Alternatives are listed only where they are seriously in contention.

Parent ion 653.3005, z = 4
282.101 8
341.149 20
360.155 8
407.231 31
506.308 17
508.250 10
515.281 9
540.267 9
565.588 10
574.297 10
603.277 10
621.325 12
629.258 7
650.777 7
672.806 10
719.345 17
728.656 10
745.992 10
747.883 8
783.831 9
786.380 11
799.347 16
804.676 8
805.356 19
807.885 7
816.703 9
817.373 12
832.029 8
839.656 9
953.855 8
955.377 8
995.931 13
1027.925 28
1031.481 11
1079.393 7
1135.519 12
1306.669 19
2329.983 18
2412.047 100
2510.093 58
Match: VVNDKPDFEC(+57.02)M(+15.99)VEGHTDDVPYK
Assignment confidence: 0.90
Next best: none
Explained intensity: 36%
Neutral mass: 2609.173 Da
Order not fixed by the main ion series: N3-K5, P6-E9, C10-E13, G14-D17, D18-V19, P20-K22
Assigned peaks: 360.16 int. PDF | 407.23 y3 | 621.33 y5 | 783.83 y13++ | 804.68 y20+++ | 995.93 y17-CH4SO++ | 1027.93 y17++ | 1031.48 y9 | 2412.05 y20

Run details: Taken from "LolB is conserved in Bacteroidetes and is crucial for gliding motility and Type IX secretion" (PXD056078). The sample was taken from Flavobacterium johnsoniae. Proteins were digested with trypsin. The mass spectrometer used for acquisition was timsTOF Pro.